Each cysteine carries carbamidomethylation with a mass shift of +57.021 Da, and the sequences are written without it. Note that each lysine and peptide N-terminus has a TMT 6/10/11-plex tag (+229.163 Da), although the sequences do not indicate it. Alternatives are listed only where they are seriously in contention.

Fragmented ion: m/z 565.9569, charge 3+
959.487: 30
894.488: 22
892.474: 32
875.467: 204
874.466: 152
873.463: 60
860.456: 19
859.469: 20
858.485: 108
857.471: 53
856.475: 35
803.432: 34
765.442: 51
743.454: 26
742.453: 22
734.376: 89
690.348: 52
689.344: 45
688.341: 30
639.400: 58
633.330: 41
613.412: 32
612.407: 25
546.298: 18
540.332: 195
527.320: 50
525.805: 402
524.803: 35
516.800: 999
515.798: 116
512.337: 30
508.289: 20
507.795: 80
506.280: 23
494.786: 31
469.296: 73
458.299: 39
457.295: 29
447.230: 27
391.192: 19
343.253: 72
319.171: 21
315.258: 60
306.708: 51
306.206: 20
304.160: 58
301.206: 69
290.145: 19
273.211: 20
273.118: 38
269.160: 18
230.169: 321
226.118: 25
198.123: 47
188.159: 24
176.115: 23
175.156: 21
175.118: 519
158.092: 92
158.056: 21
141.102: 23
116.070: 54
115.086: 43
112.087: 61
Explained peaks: 112.09 -> imm R-NH3; 158.09 -> y1-NH3; 175.12 -> y1; 230.17 -> whole tag; 273.12 -> int(QGS); 273.21 -> a1; 301.21 -> b1; 319.17 -> y3; 447.23 -> y4; 469.30 -> b3; 512.34 -> a4; 540.33 -> b4; 546.30 -> y5; 633.33 -> y6; 639.40 -> b5; 734.38 -> y7; 765.44 -> b7-H3PO4; 959.49 -> y10-H3PO4
Likeliest peptide: APAAVGS(ph)VTSVQGSR
Probability: 98%
Runners-up: -
Modified residues: phosphorylation on S7
Chemical formula: C65[13C]4H120N20[15N]O26P
Matched intensity: 34%
Cleavages seen: 10 of 14
Species: Chlamydomonas reinhardtii
Precursor neutral mass: 1694.849 Da
Order taken from the database: P2-A3, G6-V8, G13-S14

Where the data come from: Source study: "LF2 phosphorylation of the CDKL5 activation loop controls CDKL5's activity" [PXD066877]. Organism: Chlamydomonas reinhardtii. Experimental condition: method: TMT 6-plex, Q Exactive Plus. Digestion was done with trypsin. Fragmentation | HCD.